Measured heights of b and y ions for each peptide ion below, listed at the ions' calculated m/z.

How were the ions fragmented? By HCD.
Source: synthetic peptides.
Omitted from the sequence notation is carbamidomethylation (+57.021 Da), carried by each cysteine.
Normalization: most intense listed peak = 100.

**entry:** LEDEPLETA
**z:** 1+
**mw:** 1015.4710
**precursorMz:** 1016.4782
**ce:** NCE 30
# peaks
191.103 ... 4 y2
243.134 ... 25 b2
320.145 ... 9 y3
358.161 ... 21 b3
433.229 ... 4 y4
487.203 ... 23 b4
530.282 ... 100 y5
584.256 ... 26 b5
697.340 ... 22 b6
826.383 ... 13 b7
927.431 ... 7 b8
$$$$

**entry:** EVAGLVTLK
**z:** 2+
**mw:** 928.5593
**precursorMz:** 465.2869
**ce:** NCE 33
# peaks
147.113 ... 38 y1
229.118 ... 24 b2
260.197 ... 38 y2
287.202 ... 6 y5^2
351.231 ... 4 y7^2
361.245 ... 94 y3
460.313 ... 74 y4
573.397 ... 26 y5
630.419 ... 88 y6
701.456 ... 100 y7
800.524 ... 2 y8
$$$$

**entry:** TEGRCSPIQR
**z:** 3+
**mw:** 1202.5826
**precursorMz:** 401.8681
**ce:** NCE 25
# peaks
175.119 ... 6 y1
231.098 ... 10 b2
257.161 ... 7 y4^2
303.178 ... 9 y2
346.145 ... 2 b6^2
394.671 ... 2 b7^2
416.262 ... 7 y3
487.253 ... 100 y8^2
513.314 ... 17 y4
551.775 ... 54 y9^2
600.346 ... 1 y5
604.251 ... 1 b5
691.283 ... 4 b6
760.377 ... 2 y6
$$$$

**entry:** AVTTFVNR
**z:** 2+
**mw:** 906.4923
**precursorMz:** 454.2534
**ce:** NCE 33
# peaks
171.113 ... 31 b2
175.119 ... 14 y1
268.153 ... 2 y4^2
272.160 ... 4 b3
289.162 ... 8 y2
318.677 ... 1 y5^2
388.230 ... 24 y3
535.299 ... 53 y4
636.346 ... 40 y5
737.394 ... 100 y6
$$$$

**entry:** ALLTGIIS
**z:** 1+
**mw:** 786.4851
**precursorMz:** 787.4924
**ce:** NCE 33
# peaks
185.128 ... 27 b2
219.134 ... 13 y2
298.213 ... 24 b3
399.260 ... 17 b4
456.282 ... 100 b5
490.287 ... 4 y5
569.366 ... 52 b6
603.371 ... 2 y6
682.450 ... 5 b7
$$$$